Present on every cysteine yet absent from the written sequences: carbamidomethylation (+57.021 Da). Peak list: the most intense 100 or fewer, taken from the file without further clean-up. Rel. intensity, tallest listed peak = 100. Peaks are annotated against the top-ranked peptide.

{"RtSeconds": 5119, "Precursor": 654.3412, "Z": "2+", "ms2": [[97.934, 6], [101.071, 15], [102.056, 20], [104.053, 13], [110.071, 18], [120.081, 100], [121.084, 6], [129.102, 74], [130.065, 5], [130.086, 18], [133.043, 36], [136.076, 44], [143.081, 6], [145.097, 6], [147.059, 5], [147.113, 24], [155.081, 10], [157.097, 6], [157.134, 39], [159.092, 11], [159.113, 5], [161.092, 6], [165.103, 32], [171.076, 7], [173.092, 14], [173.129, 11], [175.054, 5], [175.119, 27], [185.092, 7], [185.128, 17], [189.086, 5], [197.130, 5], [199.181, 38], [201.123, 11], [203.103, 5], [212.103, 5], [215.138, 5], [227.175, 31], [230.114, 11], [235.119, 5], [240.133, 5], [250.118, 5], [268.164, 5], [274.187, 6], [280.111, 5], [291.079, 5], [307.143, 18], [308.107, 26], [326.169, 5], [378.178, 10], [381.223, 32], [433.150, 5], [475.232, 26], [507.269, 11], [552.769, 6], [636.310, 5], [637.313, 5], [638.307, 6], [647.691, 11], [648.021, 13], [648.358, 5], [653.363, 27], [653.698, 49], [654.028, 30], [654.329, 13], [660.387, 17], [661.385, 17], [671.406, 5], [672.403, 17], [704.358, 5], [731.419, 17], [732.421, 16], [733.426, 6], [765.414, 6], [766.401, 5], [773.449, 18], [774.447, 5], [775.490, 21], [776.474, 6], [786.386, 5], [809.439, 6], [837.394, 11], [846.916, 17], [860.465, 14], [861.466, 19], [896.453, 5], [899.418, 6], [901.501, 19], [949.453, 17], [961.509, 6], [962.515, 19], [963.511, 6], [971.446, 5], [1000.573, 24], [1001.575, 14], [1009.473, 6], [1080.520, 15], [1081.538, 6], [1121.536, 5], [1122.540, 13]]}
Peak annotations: 175.119 [y1] | 274.187 [y2] | 672.403 [y6] | 773.449 [y7] | 901.501 [y8] | 1000.573 [y9] | 308.107 [b2] | 280.111 [a2] | 101.071 [imm(Q)] | 102.056 [imm(E)] | 120.081 [imm(F)] | 133.043 [imm(C(cam))] | 121.084 [imm(F) M+1] | 774.447 [y7 M+1] | 1001.575 [y9 M+1]
Likeliest peptide: FCVQTGVLEVR (confidence 99%)
Elemental formula: C57H94N16O17S
Monoisotopic mass: 1306.6704 Da
Precursor mass error: -1.9 ppm
Backbone bonds with an ion: 6 of 10
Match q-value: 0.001
Taxon: Nematostella vectensis

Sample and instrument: This one is from Nematostella vectensis. Proteolysis was carried out with trypsin. Note that the data were acquired on Q Exactive with HCD fragmentation.